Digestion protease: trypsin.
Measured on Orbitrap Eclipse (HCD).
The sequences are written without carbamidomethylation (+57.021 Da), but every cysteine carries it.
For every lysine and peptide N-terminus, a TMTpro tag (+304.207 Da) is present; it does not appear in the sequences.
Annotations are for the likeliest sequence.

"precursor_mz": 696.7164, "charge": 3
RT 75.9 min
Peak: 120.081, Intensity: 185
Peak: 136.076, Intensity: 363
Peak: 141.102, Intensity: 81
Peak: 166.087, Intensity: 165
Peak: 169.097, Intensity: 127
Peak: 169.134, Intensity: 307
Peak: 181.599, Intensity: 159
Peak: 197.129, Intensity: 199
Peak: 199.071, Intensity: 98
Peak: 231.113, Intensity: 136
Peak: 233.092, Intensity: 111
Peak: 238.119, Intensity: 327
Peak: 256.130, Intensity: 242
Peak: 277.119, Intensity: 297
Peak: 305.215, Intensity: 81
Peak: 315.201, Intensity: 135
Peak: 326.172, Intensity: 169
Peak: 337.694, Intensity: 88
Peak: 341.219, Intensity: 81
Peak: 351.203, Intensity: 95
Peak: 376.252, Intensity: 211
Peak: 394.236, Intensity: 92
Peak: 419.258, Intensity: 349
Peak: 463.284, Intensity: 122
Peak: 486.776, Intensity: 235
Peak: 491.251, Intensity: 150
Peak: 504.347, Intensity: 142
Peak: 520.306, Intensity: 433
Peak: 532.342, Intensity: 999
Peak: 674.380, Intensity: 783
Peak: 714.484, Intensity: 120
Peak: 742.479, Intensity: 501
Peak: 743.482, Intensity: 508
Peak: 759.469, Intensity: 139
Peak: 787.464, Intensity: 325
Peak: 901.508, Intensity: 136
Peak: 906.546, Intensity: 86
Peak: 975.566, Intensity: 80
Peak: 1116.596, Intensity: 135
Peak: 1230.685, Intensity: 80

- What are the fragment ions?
  immonium F at 120.081; y1 at 166.087; internal-PAS-H2O at 238.119; internal-PAS at 256.130; y2-H2O at 277.119; intact tag at 305.215; internal-PVE at 326.172; b1 at 376.252; b2 at 463.284; y4 at 491.251; b3 at 520.306; b5 at 674.380; a6 at 759.469; b6 at 787.464; b7 at 901.508; b10 at 1116.596

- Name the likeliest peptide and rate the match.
  ASGPGLNASGIPASLPVEF, firm, 99%